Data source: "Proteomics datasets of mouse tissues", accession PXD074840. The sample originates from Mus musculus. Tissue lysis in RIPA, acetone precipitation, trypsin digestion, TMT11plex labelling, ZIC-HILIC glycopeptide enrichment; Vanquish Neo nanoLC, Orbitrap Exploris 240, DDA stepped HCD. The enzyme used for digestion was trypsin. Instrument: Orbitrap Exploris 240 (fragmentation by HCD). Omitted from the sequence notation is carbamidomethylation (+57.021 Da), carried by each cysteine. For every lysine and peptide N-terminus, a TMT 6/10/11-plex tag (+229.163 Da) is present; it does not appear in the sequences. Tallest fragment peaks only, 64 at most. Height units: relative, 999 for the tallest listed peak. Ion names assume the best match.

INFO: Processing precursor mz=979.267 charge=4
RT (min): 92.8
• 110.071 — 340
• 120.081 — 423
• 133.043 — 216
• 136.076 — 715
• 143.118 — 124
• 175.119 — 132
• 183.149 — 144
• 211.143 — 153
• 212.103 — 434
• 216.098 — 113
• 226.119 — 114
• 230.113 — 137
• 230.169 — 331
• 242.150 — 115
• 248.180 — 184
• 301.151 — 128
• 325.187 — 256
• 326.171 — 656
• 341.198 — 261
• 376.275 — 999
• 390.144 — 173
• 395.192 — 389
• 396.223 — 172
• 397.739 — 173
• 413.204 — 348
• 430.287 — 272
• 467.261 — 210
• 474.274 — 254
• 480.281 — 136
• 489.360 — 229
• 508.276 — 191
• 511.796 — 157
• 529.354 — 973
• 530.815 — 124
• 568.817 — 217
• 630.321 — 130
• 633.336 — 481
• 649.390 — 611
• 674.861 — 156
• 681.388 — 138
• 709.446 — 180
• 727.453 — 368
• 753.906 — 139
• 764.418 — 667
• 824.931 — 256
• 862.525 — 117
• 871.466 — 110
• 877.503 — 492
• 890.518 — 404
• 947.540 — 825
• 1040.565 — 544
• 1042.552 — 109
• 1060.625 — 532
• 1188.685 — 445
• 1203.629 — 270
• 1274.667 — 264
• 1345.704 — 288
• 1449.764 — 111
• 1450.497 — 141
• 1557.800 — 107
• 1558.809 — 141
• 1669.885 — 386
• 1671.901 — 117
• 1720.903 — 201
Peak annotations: 376.275 = y1 +K, 489.360 = y2 +I, 649.390 = y3 +C, 764.418 = y4 +D, 877.503 = y5 +I, 1040.565 = y6 +Y, 1203.629 = y7 +Y, 1274.667 = y8 +A, 1345.704 = y9 +A, 1669.885 = y12 +PNL, 430.287 = b2 +LS, 529.354 = b3 +V, 727.453 = b5 +PT, 890.518 = b6 +Y, 947.540 = b7 +G, 1060.625 = b8 +L, 1188.685 = b9 +Q, 1449.764 = b11 +CT, 709.446 = b5-H2O, 862.525 = a6, 183.149 = PL-CO internal, 211.143 = PL internal, 212.103 = PN internal, 230.113 = TQ internal, 242.150 = LQ internal, 301.151 = TQA internal, 325.187 = IPN internal, 326.171 = PLD internal, 390.144 = QCT internal, 396.223 = PNLA internal, 413.204 = PLDS internal, 467.261 = PNLAA internal, 630.321 = PNLAAY internal, 133.043 = imm(C(cam)), 136.076 = imm(Y), 230.169 = whole tag
Best candidate: LSVPTYGLQCTQAAPLDSIPNLAAYYIDCIK (prob. 0.99)
Calculated mass: 3913.0411 Da | Backbone bonds with an ion: 18 of 30 | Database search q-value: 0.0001 | Protein: Fatty acid synthase (Fasn, P19096) | Precursor neutral mass: 3913.039 Da